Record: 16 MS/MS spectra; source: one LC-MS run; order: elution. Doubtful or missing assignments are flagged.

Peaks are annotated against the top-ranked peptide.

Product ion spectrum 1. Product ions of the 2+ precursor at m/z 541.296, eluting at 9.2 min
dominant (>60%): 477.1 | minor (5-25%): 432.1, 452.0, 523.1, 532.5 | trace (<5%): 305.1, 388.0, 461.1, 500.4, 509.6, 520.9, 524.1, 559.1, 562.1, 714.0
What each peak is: nothing assigned
Hits: no reliable match
Observed mass: 1080.577 Da

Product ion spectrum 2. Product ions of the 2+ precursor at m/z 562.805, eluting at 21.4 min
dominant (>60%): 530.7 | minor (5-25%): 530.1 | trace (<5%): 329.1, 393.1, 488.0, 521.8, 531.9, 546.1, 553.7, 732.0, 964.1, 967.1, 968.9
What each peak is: {"546.1": "b2", "553.7": "precursor-H2O++", "732.0": "b4"}
Hits:
1) (tmtpro)-QLGEAM(ox)R 70%
Observed mass: 1123.595 Da

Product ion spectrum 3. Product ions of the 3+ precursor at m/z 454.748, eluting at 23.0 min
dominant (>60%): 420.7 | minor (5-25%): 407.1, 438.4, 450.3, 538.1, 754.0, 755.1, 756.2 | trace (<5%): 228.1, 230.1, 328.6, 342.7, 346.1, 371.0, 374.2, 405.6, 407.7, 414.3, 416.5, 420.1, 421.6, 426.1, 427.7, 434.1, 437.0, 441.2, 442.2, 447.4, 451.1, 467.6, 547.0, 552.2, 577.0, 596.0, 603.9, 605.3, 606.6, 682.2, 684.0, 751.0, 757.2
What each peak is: nothing assigned
Hits: no confident match
Observed mass: 1361.222 Da

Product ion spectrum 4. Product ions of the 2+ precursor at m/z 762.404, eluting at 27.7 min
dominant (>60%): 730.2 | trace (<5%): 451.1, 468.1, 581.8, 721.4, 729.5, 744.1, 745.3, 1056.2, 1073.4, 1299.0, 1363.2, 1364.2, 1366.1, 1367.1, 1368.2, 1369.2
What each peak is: {"451.1": "y1", "468.1": "b1", "1073.4": "b6"}
Hits:
1) (tmtpro)-YNSM(ox)QEK(tmtpro) 55%
Observed mass: 1522.793 Da

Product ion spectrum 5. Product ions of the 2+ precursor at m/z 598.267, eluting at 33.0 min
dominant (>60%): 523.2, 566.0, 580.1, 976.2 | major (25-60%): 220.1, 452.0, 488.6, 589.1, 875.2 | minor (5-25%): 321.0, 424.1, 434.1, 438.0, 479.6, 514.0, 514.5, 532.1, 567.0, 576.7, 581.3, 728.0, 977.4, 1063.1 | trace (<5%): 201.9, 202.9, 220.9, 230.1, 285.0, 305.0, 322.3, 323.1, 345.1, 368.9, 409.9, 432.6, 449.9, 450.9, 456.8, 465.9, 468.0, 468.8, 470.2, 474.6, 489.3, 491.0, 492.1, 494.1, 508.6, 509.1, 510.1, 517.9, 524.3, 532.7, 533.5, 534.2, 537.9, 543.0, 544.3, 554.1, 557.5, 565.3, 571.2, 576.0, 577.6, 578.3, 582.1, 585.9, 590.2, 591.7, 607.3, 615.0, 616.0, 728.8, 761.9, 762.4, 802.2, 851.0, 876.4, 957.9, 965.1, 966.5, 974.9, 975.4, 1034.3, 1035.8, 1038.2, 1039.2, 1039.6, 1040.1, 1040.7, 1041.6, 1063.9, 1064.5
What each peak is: nothing assigned
Hits: none found
Observed mass: 1194.519 Da

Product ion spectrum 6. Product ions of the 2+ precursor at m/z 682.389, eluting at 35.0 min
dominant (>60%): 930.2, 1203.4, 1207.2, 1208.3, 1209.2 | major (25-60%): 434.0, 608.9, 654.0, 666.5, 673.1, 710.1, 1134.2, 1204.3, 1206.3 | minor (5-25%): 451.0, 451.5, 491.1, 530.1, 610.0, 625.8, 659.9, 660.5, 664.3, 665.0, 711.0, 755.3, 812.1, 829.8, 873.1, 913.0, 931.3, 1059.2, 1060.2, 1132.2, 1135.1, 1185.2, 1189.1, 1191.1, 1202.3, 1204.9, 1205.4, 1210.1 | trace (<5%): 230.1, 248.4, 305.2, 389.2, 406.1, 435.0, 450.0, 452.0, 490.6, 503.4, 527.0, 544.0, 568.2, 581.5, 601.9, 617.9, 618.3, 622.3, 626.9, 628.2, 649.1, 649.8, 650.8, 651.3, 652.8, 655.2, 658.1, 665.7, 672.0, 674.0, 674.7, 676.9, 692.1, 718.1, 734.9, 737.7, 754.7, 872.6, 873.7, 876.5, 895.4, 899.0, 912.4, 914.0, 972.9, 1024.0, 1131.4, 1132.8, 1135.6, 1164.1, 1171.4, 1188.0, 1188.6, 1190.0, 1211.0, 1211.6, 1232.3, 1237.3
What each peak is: {"406.1": "a1", "434.0": "b1", "435.0": "b1 13C", "451.0": "y1", "608.9": "y3", "610.0": "y3 13C", "654.0": "b3", "655.2": "b3 13C", "673.1": "precursor-H2O++", "692.1": "y4-H2O", "710.1": "y4", "711.0": "y4 13C", "755.3": "b4", "812.1": "b5", "873.1": "y5", "913.0": "b6", "914.0": "b6 13C", "930.2": "y6", "931.3": "y6 13C"}
Hits:
1) (tmtpro)-EGYTGTK(tmtpro) 75%
Observed mass: 1362.763 Da

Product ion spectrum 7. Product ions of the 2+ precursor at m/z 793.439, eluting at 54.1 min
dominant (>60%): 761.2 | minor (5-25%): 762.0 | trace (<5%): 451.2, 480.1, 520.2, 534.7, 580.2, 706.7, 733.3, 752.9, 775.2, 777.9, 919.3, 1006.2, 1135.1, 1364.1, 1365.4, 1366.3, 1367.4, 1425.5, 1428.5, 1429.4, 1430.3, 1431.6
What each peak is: {"451.2": "y1", "580.2": "y2", "919.3": "y5", "1006.2": "b6"}
Hits:
1) (tmtpro)-SQM(ox)PLEEK(tmtpro) 65%
Observed mass: 1584.863 Da

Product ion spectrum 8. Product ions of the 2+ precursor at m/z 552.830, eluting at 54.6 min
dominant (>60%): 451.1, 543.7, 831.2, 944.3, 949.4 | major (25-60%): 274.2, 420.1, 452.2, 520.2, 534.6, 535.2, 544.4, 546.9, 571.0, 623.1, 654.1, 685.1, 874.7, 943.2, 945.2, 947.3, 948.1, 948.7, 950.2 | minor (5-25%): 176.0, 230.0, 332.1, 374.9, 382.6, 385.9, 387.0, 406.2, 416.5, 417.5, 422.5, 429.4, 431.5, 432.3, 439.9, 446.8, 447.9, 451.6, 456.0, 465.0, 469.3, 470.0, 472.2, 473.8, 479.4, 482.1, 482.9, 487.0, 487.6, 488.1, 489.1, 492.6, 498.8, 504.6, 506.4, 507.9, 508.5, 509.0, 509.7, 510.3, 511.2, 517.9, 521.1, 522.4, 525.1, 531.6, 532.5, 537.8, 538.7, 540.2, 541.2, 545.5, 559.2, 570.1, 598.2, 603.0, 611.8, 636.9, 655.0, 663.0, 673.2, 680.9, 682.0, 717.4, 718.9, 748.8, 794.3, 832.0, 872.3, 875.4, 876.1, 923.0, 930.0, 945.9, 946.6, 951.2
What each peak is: nothing assigned
Hits: not identified
Observed mass: 1103.645 Da

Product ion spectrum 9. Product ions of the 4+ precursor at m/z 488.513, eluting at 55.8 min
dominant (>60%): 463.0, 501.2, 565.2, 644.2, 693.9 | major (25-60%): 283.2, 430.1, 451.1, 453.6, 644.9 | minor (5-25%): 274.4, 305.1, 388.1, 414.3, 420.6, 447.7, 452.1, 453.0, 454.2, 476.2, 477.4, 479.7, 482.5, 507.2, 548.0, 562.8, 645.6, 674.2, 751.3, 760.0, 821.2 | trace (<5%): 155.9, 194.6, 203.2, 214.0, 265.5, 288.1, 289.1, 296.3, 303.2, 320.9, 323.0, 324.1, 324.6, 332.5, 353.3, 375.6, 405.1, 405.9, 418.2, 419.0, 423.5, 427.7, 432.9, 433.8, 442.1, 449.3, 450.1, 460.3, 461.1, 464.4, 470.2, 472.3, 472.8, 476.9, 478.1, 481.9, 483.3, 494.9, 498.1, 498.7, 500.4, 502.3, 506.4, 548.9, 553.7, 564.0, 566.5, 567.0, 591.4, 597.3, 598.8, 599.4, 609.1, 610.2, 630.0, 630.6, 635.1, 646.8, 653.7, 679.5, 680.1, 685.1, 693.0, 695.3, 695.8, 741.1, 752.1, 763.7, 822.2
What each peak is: {"283.2": "y2++", "414.3": "a1 or y4++", "430.1": "b7+++", "451.1": "y1", "452.1": "y1 13C", "463.0": "b8+++", "501.2": "b9+++", "562.8": "b6++", "565.2": "y2", "644.2": "b7++", "693.9": "b8++"}
Hits:
1) (tmtpro)-HWEHTEYVNK(tmtpro) 85%
Molecular formula: C77[13C]14H133N19[15N]4O24
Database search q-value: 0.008
Species: Bacillus phage
Observed mass: 1950.023 Da

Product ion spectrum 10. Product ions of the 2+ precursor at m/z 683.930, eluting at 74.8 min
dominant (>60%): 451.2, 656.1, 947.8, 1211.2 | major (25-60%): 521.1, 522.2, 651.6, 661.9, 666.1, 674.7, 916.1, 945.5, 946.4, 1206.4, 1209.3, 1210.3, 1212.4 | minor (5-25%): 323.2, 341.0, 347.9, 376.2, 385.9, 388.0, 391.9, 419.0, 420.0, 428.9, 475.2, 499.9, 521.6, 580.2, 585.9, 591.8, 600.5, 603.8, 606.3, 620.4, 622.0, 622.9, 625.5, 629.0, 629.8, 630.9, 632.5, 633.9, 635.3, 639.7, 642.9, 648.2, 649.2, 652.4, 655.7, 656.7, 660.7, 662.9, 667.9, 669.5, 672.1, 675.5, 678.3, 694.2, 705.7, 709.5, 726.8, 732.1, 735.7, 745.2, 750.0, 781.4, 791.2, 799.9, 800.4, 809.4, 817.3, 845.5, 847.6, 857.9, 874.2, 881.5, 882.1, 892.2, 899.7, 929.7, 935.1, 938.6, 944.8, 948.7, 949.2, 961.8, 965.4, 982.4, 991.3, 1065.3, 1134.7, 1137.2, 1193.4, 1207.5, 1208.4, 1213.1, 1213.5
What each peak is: {"376.2": "b1", "451.2": "y1", "475.2": "b2", "522.2": "y2", "635.3": "y3", "674.7": "precursor-H2O++", "817.3": "a5", "845.5": "b5"}
Hits:
1) (tmtpro)-AVEQIAK(tmtpro) 35%
Observed mass: 1365.845 Da

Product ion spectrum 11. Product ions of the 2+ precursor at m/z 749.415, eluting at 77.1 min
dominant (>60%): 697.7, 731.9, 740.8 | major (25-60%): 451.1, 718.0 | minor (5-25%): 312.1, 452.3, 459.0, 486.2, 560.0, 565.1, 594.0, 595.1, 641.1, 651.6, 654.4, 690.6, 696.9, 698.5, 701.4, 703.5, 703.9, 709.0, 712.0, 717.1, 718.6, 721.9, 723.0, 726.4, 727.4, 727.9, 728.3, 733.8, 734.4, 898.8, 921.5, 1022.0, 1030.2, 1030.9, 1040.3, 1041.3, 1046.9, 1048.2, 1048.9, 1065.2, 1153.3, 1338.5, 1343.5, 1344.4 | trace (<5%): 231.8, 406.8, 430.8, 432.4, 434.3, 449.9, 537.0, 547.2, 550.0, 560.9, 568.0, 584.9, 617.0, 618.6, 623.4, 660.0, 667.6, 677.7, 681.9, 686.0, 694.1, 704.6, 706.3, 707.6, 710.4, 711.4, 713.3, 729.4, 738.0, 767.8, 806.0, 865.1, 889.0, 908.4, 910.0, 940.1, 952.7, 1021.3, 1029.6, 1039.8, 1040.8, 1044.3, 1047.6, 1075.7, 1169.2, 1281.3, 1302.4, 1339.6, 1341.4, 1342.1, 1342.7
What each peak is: nothing assigned
Hits: no confident match
Observed mass: 1496.815 Da

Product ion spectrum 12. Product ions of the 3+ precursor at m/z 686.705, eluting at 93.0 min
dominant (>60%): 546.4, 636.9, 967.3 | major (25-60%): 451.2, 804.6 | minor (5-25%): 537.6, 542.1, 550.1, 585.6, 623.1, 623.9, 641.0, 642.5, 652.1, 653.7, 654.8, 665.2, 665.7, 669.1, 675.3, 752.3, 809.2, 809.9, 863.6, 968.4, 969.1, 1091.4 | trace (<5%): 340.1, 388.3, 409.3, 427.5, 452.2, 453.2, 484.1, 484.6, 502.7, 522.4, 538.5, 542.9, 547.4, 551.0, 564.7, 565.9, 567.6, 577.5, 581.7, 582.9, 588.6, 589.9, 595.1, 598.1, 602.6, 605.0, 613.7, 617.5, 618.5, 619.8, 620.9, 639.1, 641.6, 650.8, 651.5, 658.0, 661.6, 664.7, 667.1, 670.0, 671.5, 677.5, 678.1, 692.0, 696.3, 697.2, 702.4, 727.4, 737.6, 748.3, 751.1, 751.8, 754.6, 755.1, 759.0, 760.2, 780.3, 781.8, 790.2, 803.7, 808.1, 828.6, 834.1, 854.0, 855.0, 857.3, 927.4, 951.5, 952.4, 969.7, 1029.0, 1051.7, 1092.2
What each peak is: {"451.2": "y1", "452.2": "y1 13C", "537.6": "y7-NH3++ or y7-H2O++", "546.4": "y7++", "652.1": "b3", "653.7": "b9++", "665.2": "y3", "752.3": "y4", "804.6": "b12++", "967.3": "b6", "968.4": "b6 13C", "1091.4": "y7"}
Hits:
1) (tmtpro)-SM(ox)LSDIPNQSDVK(tmtpro) 90%
Molecular formula: C75[13C]14H150N18[15N]4O30S
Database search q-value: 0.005
Species: Bacillus phage
Observed mass: 2057.093 Da

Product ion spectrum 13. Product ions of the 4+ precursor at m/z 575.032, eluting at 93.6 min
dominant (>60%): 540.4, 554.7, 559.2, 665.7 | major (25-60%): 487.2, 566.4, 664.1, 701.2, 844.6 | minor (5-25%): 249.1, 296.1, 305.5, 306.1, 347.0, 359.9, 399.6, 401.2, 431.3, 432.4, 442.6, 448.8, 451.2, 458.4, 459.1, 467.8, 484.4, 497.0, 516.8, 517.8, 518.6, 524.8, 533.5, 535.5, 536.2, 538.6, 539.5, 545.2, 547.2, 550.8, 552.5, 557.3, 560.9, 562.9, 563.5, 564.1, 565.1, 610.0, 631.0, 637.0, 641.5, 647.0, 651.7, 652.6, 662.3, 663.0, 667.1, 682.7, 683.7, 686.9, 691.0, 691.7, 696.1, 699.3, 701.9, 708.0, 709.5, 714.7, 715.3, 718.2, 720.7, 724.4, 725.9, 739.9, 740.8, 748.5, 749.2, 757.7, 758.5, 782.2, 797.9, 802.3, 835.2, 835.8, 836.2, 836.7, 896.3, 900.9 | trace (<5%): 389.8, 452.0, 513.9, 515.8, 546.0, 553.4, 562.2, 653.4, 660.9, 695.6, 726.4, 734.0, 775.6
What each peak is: nothing assigned
Hits: not identified
Observed mass: 2296.099 Da

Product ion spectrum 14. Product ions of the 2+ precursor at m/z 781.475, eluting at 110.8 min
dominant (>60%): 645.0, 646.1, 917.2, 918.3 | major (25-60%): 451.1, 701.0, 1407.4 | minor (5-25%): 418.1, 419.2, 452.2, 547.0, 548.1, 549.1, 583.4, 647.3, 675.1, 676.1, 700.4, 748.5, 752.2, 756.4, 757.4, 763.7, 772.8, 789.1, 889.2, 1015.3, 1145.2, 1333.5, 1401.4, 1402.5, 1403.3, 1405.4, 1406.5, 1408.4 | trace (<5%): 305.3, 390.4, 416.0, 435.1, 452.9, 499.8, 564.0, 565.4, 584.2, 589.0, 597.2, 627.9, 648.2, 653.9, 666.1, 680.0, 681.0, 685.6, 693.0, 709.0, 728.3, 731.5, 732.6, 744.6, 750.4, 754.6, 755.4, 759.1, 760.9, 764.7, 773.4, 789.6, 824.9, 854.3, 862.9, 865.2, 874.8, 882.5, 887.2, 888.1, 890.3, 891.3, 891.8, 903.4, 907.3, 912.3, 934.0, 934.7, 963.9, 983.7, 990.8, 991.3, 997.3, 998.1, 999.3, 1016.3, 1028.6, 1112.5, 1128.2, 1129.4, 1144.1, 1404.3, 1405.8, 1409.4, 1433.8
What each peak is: {"418.1": "b1", "451.1": "y1", "452.2": "y1 13C", "547.0": "b2", "548.1": "y2", "549.1": "y2 13C", "645.0": "y3", "675.1": "b3", "887.2": "y5", "917.2": "b5", "1015.3": "y6", "1016.3": "y6 13C"}
Hits:
1) (tmtpro)-LEQLEPPK(tmtpro) 55%
Observed mass: 1560.935 Da

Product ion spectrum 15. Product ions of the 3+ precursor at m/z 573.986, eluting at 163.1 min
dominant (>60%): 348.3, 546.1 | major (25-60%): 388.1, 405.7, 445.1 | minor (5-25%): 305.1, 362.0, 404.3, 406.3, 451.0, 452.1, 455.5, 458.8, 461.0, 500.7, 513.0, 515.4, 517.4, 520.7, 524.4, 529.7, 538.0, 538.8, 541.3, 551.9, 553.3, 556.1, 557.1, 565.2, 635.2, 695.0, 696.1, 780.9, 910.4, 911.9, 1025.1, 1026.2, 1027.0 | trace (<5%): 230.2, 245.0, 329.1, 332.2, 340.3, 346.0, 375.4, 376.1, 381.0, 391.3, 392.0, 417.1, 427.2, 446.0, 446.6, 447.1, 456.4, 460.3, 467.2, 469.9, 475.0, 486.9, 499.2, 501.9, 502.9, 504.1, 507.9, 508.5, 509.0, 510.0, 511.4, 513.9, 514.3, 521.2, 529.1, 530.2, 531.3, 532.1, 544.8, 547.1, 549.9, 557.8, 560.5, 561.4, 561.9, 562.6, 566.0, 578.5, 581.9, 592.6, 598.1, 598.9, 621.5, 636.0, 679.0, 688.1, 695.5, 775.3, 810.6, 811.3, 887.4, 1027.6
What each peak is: {"348.3": "y3++", "405.7": "y4++", "451.0": "y1", "461.0": "y5-H2O++", "513.0": "b6++", "598.1": "y2", "635.2": "b8++ or y8++", "695.0": "y3", "910.4": "b5", "1025.1": "b6"}
Hits:
1) (tmtpro)-FESLEDPFK(tmtpro) 60%
Observed mass: 1718.936 Da

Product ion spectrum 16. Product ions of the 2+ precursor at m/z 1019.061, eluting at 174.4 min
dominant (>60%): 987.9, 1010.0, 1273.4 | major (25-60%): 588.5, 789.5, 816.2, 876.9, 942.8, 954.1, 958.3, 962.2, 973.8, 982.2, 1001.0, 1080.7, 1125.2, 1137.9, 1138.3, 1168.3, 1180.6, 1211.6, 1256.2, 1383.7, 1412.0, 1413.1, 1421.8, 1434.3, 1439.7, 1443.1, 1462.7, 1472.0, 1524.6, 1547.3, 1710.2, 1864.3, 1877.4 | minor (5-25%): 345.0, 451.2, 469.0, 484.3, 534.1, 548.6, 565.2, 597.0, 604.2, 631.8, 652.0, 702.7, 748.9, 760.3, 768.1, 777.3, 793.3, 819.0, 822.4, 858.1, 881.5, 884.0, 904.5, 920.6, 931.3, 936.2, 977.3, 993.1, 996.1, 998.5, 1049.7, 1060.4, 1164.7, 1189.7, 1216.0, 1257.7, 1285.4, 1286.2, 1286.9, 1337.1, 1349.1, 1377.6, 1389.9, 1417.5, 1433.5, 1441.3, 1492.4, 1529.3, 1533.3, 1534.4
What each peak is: nothing assigned
Hits: unknown
Observed mass: 2036.107 Da

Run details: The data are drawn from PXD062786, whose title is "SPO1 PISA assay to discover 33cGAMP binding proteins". Material from Bacillus phage SPO1 was analysed. Experimental condition: material: phage-infected cell lysate; extract: soluble protein after heat treatment (PISA); multiplexed conditions: buffer control, 3′3′-cGAMP 200 µM, 3′3′-cGG 200 µM; heat gradient 48–58 °C. The protease here was trypsin. Instrument: Orbitrap Eclipse, CID. MS2 resolution: low (0.5 m/z tolerance).